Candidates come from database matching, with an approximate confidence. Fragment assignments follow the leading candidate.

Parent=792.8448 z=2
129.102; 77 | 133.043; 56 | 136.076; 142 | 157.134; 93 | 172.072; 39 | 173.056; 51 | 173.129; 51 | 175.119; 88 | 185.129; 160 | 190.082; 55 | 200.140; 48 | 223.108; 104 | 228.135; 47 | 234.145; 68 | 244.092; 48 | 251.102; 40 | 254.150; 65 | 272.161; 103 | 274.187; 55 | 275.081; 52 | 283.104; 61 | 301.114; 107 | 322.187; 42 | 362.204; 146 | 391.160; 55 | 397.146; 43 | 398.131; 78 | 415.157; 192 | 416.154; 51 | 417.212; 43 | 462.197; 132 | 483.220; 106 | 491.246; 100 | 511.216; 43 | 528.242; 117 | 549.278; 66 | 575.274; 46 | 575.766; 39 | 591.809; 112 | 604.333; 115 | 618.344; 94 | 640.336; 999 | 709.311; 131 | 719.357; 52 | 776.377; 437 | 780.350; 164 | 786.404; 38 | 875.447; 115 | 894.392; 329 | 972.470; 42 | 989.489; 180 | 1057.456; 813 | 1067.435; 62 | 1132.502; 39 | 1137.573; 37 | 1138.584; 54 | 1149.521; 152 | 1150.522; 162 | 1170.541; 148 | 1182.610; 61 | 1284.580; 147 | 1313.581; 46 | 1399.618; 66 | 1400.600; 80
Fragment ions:
y1 +R 175.12
y4 +C(+57.02)TL 549.28
y5 +C(+57.02) 709.31
y6 +A 780.35
y7 +N 894.39
y8 +Y 1057.46
y9 +I 1170.54
y10 +N 1284.58
b2 +DG 173.06
b3 +Q 301.11
b4 +N 415.16
b5 +I 528.24
b3-H2O 283.10
b4-H2O 397.15
b4-NH3 398.13
b5-NH3 511.22
Imm-C(cam) 133.04
Imm-Y 136.08
Hits:
#1 DGQNIYNAC(+57.02)C(+57.02)TLR (99%)
Elemental formula: C63H101N21O23S2
Calculated monoisotopic mass: 1583.6821 Da
Intensity explained: 37%
Backbone bonds with an ion: 9 of 12
Further peaks fit a co-eluting peptide: IASYC(+57.02)NVGDIEGASK, charge 2, m/z 792.38; its peaks: b2 185.13, y2 234.15, b3 272.16, y4 362.20, y5 491.25, y6 604.33, y7 719.36, y8 776.38, y9 875.45, y10 989.49, y11 1149.52, y13 1399.62

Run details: Sample from Homo sapiens. Recorded for this sample: run type: fraction series; strain: Hep3B; material: cells; health: hepatocellular carcinoma; method: Q Exactive, data-dependent LC-MS/MS; fraction: fraction 24. Ions fragmented via HCD.